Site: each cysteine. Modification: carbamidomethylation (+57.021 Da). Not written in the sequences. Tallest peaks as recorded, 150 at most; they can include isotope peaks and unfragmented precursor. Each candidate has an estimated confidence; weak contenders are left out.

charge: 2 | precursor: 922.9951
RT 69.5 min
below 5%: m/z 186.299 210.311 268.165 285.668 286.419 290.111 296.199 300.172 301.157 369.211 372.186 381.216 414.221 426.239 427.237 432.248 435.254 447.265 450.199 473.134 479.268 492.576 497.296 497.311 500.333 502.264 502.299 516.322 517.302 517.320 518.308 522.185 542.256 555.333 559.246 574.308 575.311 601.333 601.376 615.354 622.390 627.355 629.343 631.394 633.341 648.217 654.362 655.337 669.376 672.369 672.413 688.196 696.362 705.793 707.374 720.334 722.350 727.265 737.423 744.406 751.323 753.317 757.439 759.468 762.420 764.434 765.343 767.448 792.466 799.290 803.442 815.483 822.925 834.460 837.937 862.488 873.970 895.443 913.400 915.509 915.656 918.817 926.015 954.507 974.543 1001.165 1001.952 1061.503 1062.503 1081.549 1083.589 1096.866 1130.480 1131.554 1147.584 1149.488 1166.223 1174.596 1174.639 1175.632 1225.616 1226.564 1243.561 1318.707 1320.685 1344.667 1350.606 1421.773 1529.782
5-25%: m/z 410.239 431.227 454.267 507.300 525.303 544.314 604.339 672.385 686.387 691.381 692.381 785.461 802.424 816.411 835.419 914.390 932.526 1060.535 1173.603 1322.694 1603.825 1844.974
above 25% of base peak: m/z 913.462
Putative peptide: VAAPSVFIFPPSDEQLK (confidence 99%)
Modifications: none
Precursor error: +2.0 ppm
Cleavages seen: 9 of 16
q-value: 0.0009
Neutral mass: 1843.976 Da
Specificity: one end was not made by the enzyme
Order taken from the database: V1-A2, P4-S5, P11-D13, E14-K17
Ion assignments: 517.302 = y4, 816.411 = y7, 913.462 = y8, 1060.535 = y9, 1173.603 = y10, 1320.685 = y11, 1603.825 = y14, 802.424 = y14^2, 837.937 = y15^2, 426.239 = b5, 525.303 = b6, 672.369 = b7, 785.461 = b8, 932.526 = b9, 895.443 = y8-18, 507.300 = b6-18, 654.362 = b7-18, 767.448 = b8-18, 497.311 = a6, 1844.974 = parent, 431.227 = int. PSVF, 544.314 = int. PSVFI, 691.381 = int. PSVFIF, 518.308 = y4 iso1, 692.381 = int. PSVFIF iso1

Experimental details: Proteins were subjected to digestion with trypsin. The mass spectrometer was Q Exactive.